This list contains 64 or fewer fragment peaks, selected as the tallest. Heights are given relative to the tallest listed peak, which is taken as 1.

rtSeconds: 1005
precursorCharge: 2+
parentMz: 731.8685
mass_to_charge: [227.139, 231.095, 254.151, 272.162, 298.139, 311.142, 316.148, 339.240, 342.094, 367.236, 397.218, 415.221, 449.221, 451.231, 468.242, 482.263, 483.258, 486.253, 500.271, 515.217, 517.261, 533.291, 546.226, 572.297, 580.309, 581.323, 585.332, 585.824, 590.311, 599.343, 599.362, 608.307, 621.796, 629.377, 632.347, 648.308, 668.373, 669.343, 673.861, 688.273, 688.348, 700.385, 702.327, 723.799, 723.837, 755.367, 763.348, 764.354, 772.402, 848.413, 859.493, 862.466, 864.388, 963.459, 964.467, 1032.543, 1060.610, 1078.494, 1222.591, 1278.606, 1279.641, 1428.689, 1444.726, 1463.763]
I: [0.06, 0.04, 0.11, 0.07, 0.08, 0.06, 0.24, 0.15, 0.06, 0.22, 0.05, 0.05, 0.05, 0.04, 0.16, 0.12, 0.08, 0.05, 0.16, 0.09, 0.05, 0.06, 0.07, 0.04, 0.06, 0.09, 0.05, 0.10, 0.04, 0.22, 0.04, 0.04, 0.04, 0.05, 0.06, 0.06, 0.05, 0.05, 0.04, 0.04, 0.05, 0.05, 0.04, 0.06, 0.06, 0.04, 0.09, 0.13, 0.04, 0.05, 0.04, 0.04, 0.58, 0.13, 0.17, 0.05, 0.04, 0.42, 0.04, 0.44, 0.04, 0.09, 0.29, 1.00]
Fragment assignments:
- y_5, 533.291
- y_6 +D, 648.308
- y_7 +D, 763.348
- y_8 +T, 864.388
- y_9 +V, 963.459
- y_10 +D, 1078.494
- y_12 +SL, 1278.606
- b_3 +AIS, 272.162
- b_5 +LD, 500.271
- b_6 +V, 599.343
- b_7 +T, 700.385
- b_3-H2O, 254.151
- b_4-H2O, 367.236
- b_5-H2O, 482.263
- b_6-H2O, 581.323
- internal-SLD-H2O, 298.139
- internal-SLD, 316.148
- internal-SLDV, 415.221
Leading candidate: AISLDVTDDSALDK 99%
Molecular formula: C61H103N15O26
Calculated mass: 1461.7199 Da
Mass error: +1.8 ppm
Bond coverage: 8 of 13
Protein: Saccharopine dehydrogenase [NADP(+), L-glutamate-forming] (LYS9, P38999)
Residues: 50-63
Taxon: Saccharomyces cerevisiae

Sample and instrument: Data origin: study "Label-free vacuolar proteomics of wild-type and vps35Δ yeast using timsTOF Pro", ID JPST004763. The specimen is from Saccharomyces cerevisiae. Sample conditions: strain: BY4741; material: isolated vacuoles; genotype: vps35 deletion; time: stationary phase. Enzymatic digestion was performed using trypsin. Measurements were performed with timsTOF Pro as the instrument.